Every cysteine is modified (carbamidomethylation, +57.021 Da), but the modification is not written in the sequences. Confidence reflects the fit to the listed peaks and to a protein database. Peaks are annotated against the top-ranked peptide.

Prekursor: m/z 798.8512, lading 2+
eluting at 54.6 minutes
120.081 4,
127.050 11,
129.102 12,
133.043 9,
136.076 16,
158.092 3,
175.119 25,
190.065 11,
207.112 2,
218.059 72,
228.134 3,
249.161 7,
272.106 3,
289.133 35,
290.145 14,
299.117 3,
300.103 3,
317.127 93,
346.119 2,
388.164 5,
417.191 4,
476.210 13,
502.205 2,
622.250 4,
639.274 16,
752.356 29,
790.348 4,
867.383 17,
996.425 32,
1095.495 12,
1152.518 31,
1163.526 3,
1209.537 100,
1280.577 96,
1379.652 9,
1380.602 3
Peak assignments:
175.119,y1 +R
290.145,y2 +D
476.210,y4 +GE
639.274,y5 +Y
752.356,y6 +I
867.383,y7 +D
996.425,y8 +E
1095.495,y9 +V
1152.518,y10 +G
1209.537,y11 +G
1280.577,y12 +A
1379.652,y13 +V
218.059,b2 +CG
317.127,b3 +V
388.164,b4 +A
502.205,b6 +GG
158.092,y1-NH3
622.250,y5-NH3
299.117,b3-H2O
133.043,a1
190.065,a2
289.133,a3
228.134,GVA internal
136.076,imm Y
Potential peptides:
#1 CGVAGGVEDIYGEDR [very strong, 99%]
Explained intensity: 92%
Cleavages seen: 12 of 14
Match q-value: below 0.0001
Protein match: Malic enzyme (LOC101249193, A0A3Q7IK00)
Location: 21-35
Order taken from the database: C1-G2, G12-E13

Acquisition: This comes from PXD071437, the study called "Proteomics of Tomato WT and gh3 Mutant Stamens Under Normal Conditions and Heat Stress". The sample is from Solanum lycopersicum. Conditions of this sample: strain: Micro-Tom; material: stamens from 10 mm floral buds. Digest: trypsin. What were the spectra measured on? Q Exactive.